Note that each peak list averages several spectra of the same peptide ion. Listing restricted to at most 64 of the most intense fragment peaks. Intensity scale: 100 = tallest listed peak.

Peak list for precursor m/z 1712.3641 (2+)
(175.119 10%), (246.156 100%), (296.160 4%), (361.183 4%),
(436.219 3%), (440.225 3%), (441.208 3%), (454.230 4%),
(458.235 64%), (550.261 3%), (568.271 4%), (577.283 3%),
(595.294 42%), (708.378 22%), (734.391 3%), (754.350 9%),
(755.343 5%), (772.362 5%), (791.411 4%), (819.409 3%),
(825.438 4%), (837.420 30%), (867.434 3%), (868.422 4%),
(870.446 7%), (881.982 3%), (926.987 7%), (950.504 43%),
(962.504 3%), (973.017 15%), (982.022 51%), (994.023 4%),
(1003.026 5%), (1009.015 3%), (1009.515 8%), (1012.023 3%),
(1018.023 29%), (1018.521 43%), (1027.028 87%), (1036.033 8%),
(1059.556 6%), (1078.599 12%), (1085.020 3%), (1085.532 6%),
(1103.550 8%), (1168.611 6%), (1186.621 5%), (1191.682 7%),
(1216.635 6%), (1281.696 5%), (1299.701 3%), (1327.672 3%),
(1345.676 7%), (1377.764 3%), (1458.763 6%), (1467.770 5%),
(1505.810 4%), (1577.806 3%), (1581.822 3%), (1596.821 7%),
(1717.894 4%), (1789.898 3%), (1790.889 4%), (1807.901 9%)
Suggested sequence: TAEEAIFAAH(+79.97)LAREALGTNWLKLEIHPDAR
Assignment confidence: 0.90
Modifications: phosphorylation on H10; Elemental formula: C150H236N43O47P; Calculated mass: 3422.7136 Da; Cleavages seen: 13 of 29; Source protein: Thiazole synthase (thiG, P30139); Order not fixed by the main ion series: T1-R13, E14-A15, L16-N19
Fragment annotation: 175.12 (y1), 246.16 (y2), 361.18 (y3), 440.23 (y4-H2O), 441.21 (y4-NH3), 458.24 (y4), 577.28 (y5-H2O), 595.29 (y5), 708.38 (y6), 819.41 (y7-H2O), 837.42 (y7), 881.98 (y15 2+), 950.50 (y8), 973.02 (y17-H2O 2+), 982.02 (y17 2+), 1078.60 (y9), 1191.68 (y10), 1377.76 (y11)

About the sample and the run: Sample organism: Escherichia coli. The peptide ions were fragmented by HCD.